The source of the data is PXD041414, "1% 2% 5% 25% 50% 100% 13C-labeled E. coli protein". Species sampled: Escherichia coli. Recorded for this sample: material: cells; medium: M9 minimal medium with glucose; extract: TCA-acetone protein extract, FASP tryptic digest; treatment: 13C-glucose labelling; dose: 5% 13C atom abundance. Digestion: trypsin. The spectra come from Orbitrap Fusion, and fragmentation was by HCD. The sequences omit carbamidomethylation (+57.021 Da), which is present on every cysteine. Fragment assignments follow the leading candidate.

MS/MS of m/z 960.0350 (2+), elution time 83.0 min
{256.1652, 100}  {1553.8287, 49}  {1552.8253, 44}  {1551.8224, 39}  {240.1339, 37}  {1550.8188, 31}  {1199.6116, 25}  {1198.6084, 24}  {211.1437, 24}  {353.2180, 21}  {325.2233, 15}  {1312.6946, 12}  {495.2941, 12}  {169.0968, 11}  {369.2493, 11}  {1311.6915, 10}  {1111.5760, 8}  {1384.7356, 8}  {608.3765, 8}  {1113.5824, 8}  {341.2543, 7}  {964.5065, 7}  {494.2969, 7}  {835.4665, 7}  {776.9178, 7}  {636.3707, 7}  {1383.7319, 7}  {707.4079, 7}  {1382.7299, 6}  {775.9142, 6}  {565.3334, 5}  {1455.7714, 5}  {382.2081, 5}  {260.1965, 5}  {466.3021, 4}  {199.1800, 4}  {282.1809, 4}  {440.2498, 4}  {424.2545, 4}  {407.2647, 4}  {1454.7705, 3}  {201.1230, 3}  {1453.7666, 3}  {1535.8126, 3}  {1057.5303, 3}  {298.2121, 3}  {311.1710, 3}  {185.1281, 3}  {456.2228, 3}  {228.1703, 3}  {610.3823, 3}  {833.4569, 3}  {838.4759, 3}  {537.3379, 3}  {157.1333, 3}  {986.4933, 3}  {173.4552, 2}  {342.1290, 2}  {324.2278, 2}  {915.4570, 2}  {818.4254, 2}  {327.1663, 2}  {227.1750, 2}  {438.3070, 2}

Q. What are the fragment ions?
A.
ion	m/z
y2	260.1965
y3	407.2647
y4	494.2969
y5	565.3334
y6	636.3707
y7	707.4079
y8	835.4665
y9	964.5065
y10	1111.5760
y11	1198.6084
y12	1311.6915
y13	1382.7299
y14	1453.7666
y15	1550.8188
y15++	775.9142
b3	256.1652
b4	369.2493
b5	466.3021
b6	537.3379
b7	608.3765
a3	228.1703
a4	341.2543
a5	438.3070
internal-PAA	240.1339
internal-LPA	282.1809
internal-AIL	298.2121
internal-ILP	324.2278
internal-LPAA	353.2180
internal-PAAIS	440.2498
y11 isotope	1199.6116
y12 isotope	1312.6946
y13 isotope	1383.7319
y13 2nd isotope	1384.7356
y14 isotope	1454.7705
y14 2nd isotope	1455.7714
y15 isotope	1551.8224
y15 2nd isotope	1552.8253
y15 3rd isotope	1553.8287

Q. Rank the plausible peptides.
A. AAILPAAISFEQAAASFLK
ID confidence: confident